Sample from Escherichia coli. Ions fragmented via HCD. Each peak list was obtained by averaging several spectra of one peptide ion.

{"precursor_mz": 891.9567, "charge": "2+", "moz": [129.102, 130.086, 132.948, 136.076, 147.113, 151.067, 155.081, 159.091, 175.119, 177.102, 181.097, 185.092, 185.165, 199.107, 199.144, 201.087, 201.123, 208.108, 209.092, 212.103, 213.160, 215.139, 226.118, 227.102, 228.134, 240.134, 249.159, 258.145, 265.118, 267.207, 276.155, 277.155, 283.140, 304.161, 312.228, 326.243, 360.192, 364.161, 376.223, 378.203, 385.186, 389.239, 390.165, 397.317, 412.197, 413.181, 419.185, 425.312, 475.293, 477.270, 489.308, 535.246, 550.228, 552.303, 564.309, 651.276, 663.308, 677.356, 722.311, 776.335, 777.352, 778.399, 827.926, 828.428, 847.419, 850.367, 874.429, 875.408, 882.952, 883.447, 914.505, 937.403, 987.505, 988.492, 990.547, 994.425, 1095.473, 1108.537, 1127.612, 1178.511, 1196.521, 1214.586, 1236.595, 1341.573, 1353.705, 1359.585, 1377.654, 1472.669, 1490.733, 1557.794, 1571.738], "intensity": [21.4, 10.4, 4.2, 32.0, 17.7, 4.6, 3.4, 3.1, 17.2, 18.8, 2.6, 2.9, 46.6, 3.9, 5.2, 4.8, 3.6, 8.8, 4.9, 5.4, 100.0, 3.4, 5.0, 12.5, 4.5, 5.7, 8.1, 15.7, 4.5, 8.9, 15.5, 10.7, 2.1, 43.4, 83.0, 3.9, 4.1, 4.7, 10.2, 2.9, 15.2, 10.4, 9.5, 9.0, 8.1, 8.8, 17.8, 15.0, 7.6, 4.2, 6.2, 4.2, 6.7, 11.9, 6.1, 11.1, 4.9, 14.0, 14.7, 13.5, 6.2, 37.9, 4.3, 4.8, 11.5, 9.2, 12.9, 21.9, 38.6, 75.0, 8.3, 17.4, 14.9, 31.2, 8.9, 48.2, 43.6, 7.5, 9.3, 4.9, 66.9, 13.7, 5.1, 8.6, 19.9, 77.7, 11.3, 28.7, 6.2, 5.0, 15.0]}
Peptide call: QPGFPEHVLPEYLEK
Probability: 0.99
Calculated mass: 1781.8988 Da
Bonds covered: 11 of 14
Organism: Escherichia coli
Residues the ladder does not order: P5-E6, V8-L9, P10-E11
Annotated peaks:
y1	147.113
y2	276.155
y3	389.239
y4	552.303
y6	778.399
y8	990.547
y9	1127.612
y9++	564.309
y11	1353.705
y11++	677.356
y13	1557.794
y14++	827.926
b2	226.118
b3	283.140
y1-H2O	129.102
y1-NH3	130.086
y2-H2O	258.145
b2-H2O	208.108
b2-NH3	209.092
b4-H2O	412.197
b4-NH3	413.181
b7-NH3	776.335
b8-NH3	875.408
b9-H2O	987.505
b9-NH3	988.492
b11-NH3	1214.586
b12-NH3	1377.654
b13-NH3	1490.733
parent-H2O++	882.952
parent-NH3++	883.447
int(PEH)	364.161
int(PEY)	390.165
int(EYLE)	535.246
immonium Y	136.076
b7-NH3 M+1	777.352
y14++ M+1	828.428